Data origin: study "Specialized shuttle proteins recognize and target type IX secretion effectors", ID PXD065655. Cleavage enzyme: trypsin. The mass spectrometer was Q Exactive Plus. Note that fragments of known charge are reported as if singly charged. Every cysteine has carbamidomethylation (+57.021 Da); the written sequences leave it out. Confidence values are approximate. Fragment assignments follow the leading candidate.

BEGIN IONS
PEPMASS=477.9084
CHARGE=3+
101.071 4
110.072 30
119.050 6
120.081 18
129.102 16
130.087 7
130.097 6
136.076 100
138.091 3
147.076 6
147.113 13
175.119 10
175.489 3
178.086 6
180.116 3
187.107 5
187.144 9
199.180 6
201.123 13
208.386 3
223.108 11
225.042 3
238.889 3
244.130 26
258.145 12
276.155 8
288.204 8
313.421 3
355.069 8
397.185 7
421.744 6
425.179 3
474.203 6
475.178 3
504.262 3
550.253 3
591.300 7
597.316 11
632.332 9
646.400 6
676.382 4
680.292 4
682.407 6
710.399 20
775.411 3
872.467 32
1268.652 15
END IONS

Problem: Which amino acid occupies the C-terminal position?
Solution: K = lysine.

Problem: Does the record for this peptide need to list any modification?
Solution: No modifications to list.

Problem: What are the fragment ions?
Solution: 147.113 y1 +K | 276.155 y2 +E | 504.262 y4 +LD | 591.300 y5 +S | 775.411 y7 +AL | 872.467 y8 +P | 1268.652 y12 | 129.102 y1-H2O | 130.087 y1-NH3 | 258.145 y2-H2O | 223.108 a2 | 201.123 internal-LS | 397.185 internal-STAH | 110.072 H immonium | 136.076 Y immonium

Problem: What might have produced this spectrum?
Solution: YSTAHPALSLDEK, probability 99%

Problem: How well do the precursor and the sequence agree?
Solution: Calc. m/z 477.9087, error -0.5 ppm.

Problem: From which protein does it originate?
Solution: OmpA/MotB domain protein (Fjoh_3950, A5FCV5), residues 282 to 294.

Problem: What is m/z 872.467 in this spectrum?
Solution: The annotation at m/z 872.467 is y8, which stands for the last 8 residues (PALSLDEK), charge 1+.

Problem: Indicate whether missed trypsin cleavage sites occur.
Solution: No.